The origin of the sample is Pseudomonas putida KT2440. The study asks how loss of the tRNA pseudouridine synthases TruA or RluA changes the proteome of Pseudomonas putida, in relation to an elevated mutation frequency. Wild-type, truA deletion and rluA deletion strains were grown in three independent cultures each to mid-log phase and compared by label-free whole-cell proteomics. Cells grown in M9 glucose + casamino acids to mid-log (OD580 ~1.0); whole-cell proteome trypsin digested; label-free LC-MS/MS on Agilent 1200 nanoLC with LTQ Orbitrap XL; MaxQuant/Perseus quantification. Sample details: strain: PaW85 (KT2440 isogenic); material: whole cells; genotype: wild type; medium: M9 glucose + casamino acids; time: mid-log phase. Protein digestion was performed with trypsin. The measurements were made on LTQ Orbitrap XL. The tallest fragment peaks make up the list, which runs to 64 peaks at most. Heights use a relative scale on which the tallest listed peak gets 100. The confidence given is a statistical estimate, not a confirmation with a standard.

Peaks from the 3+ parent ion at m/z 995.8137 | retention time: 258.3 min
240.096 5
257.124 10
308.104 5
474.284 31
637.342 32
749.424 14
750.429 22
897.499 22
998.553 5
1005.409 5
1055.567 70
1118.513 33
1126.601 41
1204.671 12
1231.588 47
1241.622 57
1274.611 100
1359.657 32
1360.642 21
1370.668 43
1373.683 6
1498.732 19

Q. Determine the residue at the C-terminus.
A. Arginine, i.e. R.

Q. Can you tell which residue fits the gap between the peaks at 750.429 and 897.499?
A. Here the gap is 147.070, a match for phenylalanine (F) with its residue mass of 147.068.

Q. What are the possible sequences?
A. FC[Carbamidomethyl]NFLGHELLQQQEDAGTFLYWIR (high, 99%)

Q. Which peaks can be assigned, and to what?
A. int. QQ at 257.124; b2 at 308.104; y3 at 474.284; y4 at 637.342; y5 at 750.429; y6 at 897.499; y7 at 998.553; b8 at 1005.409; y8 at 1055.567; b9 at 1118.513; y9 at 1126.601; b10 at 1231.588; y10 at 1241.622; b11 at 1359.657; y11 at 1370.668; y12 at 1498.732

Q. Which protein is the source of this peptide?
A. Sulfur carrier protein TusA (tusA, Q88L21), residues 53 to 76.

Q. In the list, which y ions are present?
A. y3, y4, y5, y6, y7, y8, y9, y10, y11 and y12.

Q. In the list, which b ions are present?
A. b2, b8, b9, b10 and b11.

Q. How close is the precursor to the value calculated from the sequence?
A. The m/z should be 995.8166 in theory, so the error is -2.9 ppm.